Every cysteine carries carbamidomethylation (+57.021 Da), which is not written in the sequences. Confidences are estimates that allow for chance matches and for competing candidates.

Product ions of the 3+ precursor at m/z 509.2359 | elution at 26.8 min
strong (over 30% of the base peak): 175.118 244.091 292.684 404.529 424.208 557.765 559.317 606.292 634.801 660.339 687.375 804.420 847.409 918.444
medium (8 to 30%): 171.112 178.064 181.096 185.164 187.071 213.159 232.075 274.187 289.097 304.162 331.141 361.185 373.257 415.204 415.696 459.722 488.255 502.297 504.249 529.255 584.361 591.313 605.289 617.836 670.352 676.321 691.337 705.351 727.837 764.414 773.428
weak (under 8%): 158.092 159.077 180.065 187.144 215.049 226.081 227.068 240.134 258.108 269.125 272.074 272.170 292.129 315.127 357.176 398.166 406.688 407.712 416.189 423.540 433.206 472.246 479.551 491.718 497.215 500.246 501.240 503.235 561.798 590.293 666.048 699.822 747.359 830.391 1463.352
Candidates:
1) AGEGPGGADDDGPVRR, probability 0.99
Modifications: none | Molecular formula: C60H96N22O25 | Monoisotopic mass: 1524.6917 Da | Bond coverage: 8 of 15 | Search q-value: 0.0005 | Taxon: Cricetulus griseus | Neutral mass: 1524.686 Da | Termini: one end was not made by the enzyme | Order taken from the database: G2-E3, G7-D9, G12-R15
Peaks accounted for: {"175.118": "y1", "584.361": "y5", "292.684": "y5++", "407.712": "y7++", "529.255": "y10++", "557.765": "y11++", "606.292": "y12++", "634.801": "y13++", "423.540": "y13+++", "727.837": "y15++", "258.108": "b3", "315.127": "b4", "158.092": "y1-NH3", "503.235": "parent-H2O+++", "226.081": "internal GEG-H2O", "244.091": "internal GEG", "269.125": "internal GPGG", "398.166": "internal PGGAD"}

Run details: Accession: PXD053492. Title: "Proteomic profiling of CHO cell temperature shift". Species: Cricetulus griseus. Sample conditions: strain: CHO-K1 (monoclonal antibody producing); material: cells; medium: SFM-II; treatment: 37 °C (no shift). The digesting enzyme was trypsin. The spectra come from Orbitrap Eclipse, and fragmentation was by HCD.